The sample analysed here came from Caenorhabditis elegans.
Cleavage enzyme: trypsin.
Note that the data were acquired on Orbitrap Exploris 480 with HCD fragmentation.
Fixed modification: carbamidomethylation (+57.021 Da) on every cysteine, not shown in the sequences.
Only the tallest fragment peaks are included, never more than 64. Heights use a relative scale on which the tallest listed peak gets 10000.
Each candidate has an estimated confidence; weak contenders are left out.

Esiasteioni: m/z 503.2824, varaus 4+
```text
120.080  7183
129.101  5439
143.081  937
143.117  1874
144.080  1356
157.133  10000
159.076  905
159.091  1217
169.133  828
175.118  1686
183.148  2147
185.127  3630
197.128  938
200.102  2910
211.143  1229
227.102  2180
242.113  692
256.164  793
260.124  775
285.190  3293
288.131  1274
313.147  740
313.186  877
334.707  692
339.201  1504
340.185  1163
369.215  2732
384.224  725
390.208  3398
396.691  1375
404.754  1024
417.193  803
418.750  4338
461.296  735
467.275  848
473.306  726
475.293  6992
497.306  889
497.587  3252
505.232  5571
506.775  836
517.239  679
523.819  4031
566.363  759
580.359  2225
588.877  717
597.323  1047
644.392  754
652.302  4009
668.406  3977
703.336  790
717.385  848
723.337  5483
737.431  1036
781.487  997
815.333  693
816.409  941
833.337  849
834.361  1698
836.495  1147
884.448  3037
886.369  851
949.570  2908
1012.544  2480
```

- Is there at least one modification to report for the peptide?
  No, none to report.

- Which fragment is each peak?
  175.118 is y1; 390.208 is y3; 505.232 is y4; 652.302 is y5; 723.337 is y6; 737.431 is b7; 369.215 is b7^2+; 836.495 is b8; 418.750 is b8^2+; 949.570 is b9; 475.293 is b9^2+; 523.819 is b10^2+; 580.359 is b11^2+; 644.392 is b12^2+; 834.361 is y7-NH3; 417.193 is y7-H2O^2+; 159.076 is int. GT; 183.148 is int. IP-CO; 200.102 is int. QA; 211.143 is int. IP; 313.186 is int. IQA; 339.201 is int. PIQ; 120.080 is immonium F

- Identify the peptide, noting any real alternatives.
    KGTSLLHVIPIQAFDSQR	99%

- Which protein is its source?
  WDHD1/CFT4 second beta-propeller domain-containing protein (ctf-4, Q19520), residues 546 to 563.

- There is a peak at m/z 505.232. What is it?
  m/z 505.232 is labelled y4, which refers to the last 4 residues (DSQR), charge 1+.

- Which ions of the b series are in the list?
  b7, b8, b9, b10, b11 and b12.

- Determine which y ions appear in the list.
  y1, y3, y4, y5 and y6.